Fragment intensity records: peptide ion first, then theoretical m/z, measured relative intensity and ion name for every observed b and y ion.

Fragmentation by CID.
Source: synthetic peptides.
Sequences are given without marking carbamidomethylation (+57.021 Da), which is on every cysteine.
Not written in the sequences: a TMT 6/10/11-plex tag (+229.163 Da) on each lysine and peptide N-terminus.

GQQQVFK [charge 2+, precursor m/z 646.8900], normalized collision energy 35
-----
287.192,0.16 = b1
375.739,0.04 = y4^2
376.276,0.58 = y1
415.250,0.32 = b2
439.768,0.02 = y5^2
503.798,0.03 = y6^2
523.344,1.00 = y2
543.309,0.39 = b3
622.413,0.57 = y3
671.367,0.69 = b4
750.471,0.37 = y4
770.436,0.64 = b5
878.530,0.25 = y5
917.504,0.41 = b6
1006.588,0.08 = y6
-----

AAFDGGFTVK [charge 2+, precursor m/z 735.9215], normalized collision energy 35
-----
301.207,0.13 = b1
372.244,0.14 = b2
376.276,0.25 = y1
475.344,0.10 = y2
476.769,0.01 = y7^2
519.313,0.11 = b3
576.392,0.12 = y3
634.340,1.00 = b4
691.361,0.05 = b5
723.460,0.04 = y4
748.383,0.06 = b6
780.482,0.05 = y5
837.503,0.94 = y6
895.451,0.10 = b7
952.530,0.17 = y7
996.499,0.09 = b8
1095.567,0.10 = b9
1099.599,0.14 = y8
1170.636,0.14 = y9
-----

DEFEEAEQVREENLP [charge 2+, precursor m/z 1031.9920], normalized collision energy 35
-----
345.197,0.06 = b1
474.240,0.05 = b2
621.308,0.04 = b3
731.854,0.06 = b10^2
750.351,0.11 = b4
757.384,0.06 = y6
796.375,0.06 = b11^2
856.452,0.03 = y7
859.897,0.02 = y14^2
860.897,0.24 = b12^2
879.393,0.15 = b5
917.918,0.45 = b13^2
950.430,0.08 = b6
974.460,1.00 = b14^2
984.511,0.09 = y8
1079.473,0.12 = b7
1113.553,0.04 = y9
1184.591,0.11 = y10
1207.532,0.07 = b8
1306.600,0.07 = b9
1313.633,0.07 = y11
1442.676,0.03 = y12
1589.744,0.05 = y13
1718.787,0.06 = y14
1834.829,0.01 = b13
-----

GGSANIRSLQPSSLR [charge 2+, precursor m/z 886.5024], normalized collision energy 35
-----
287.192,0.03 = b1
288.203,0.03 = y2
431.245,0.03 = b3
444.251,0.13 = y8^2
486.775,0.06 = b8^2
502.282,0.16 = b4
522.301,0.03 = y9^2
543.317,0.10 = b9^2
559.320,0.55 = y5
578.844,0.06 = y10^2
607.346,0.23 = b10^2
616.325,0.48 = b5
655.873,0.13 = b11^2
671.383,0.19 = y12^2
687.378,0.13 = y6
699.389,0.06 = b12^2
714.900,0.13 = y13^2
729.409,0.35 = b6
742.905,0.13 = b13^2
743.410,0.29 = y14^2
799.447,0.71 = b14^2
800.462,0.45 = y7
1043.596,0.03 = y9
1085.626,0.16 = b9
1156.680,0.10 = y10
1213.685,0.65 = b10
1270.723,0.06 = y11
1341.760,0.03 = y12
1428.792,0.03 = y13
1484.802,0.13 = b13
1597.886,1.00 = b14
-----

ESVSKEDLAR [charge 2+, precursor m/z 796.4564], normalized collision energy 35
-----
246.156,0.02 = y2
359.213,0.63 = b1
446.245,0.09 = b2
474.267,0.16 = y4
495.305,0.02 = b5^2
524.303,0.02 = y7^2
545.313,0.08 = b3
559.827,0.05 = b6^2
603.310,0.03 = y5
617.340,0.64 = b7^2
632.345,0.02 = b4
673.882,0.10 = b8^2
709.401,0.13 = b9^2
960.568,0.08 = y6
989.603,0.06 = b5
1047.600,0.08 = y7
1118.646,0.26 = b6
1146.668,0.04 = y8
1233.673,1.00 = b7
1346.757,0.02 = b8
1417.794,0.21 = b9
-----

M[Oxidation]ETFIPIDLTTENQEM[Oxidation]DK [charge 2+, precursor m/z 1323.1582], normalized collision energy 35
-----
376.276,0.06 = y1
491.303,0.02 = y2
506.248,0.04 = b2
607.296,0.06 = b3
638.338,0.02 = y3
754.364,0.34 = b4
767.381,0.02 = y4
867.448,0.70 = b5
946.480,0.04 = y14^2
1009.482,0.14 = y6
1077.585,0.08 = b7
1138.525,0.06 = y7
1192.612,0.36 = b8
1239.572,0.10 = y8
1305.696,0.08 = b9
1340.620,0.06 = y9
1406.744,0.04 = b10
1453.704,0.40 = y10
1568.731,0.12 = y11
1636.834,0.06 = b12
1681.815,0.02 = y12
1778.868,1.00 = y13
1891.952,0.08 = y14
-----

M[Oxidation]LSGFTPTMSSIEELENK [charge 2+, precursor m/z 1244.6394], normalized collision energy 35
-----
490.290,0.20 = b2
619.361,0.10 = y3
732.445,0.20 = y4
781.412,0.10 = b5
861.488,0.20 = y5
882.459,0.20 = b6
990.531,0.20 = y6
1103.615,0.10 = y7
1190.647,0.40 = y8
1211.600,0.20 = b9
1277.679,0.20 = y9
1408.719,0.10 = y10
1606.820,1.00 = y12
1707.867,0.30 = y13
1911.957,0.10 = y15
1998.960,0.10 = b16
-----